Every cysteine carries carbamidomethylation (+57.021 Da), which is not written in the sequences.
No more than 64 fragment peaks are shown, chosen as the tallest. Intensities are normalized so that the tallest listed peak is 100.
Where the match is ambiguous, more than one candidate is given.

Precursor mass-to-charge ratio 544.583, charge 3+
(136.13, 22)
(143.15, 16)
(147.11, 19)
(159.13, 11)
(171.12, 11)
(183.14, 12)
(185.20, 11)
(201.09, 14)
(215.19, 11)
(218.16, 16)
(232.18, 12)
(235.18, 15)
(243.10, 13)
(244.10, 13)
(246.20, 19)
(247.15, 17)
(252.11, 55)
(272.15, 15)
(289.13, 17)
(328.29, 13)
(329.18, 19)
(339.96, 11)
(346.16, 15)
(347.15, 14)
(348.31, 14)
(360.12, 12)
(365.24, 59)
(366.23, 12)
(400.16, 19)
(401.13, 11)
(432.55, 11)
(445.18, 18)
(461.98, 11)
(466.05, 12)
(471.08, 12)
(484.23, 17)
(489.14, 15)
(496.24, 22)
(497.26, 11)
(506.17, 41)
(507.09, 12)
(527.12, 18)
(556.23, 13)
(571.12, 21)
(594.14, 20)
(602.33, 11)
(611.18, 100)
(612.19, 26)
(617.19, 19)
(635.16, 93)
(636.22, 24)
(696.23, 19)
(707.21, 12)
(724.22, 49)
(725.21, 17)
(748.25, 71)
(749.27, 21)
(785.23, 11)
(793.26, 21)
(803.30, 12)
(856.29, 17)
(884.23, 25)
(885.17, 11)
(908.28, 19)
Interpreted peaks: 147.11 (y1 +K), 218.16 (y2 +A), 346.16 (y3 +Q), 506.17 (y4 +C), 635.16 (y5 +E), 748.25 (y6 +I), 908.28 (y7 +C), 252.11 (b2 +NH), 365.24 (b3 +I), 183.14 (b3 2+), 496.24 (b4 +M), 611.18 (b5 +D), 724.22 (b6 +L), 884.23 (b7 +C), 201.09 (y2-NH3), 489.14 (y4-NH3), 617.19 (y5-H2O), 594.14 (b5-NH3), 366.23 (b3 isotope), 507.09 (y4 isotope), 612.19 (b5 isotope), 636.22 (y5 isotope), 725.21 (b6 isotope), 749.27 (y6 isotope), 885.17 (b7 isotope)
Putative peptide: NHIMDLCIECQAK
Confidence: near certain, 99%
Formula: C66H110N20O22S3
Monoisotopic mass: 1630.7266 Da
Backbone bonds with an ion: 11 of 12
Precursor neutral mass: 1630.727 Da

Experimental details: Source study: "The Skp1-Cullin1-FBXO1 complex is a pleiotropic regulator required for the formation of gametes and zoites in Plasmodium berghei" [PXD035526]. Sample source (organism): Plasmodium berghei anka. Fragment m/z values are accurate only to about 0.5.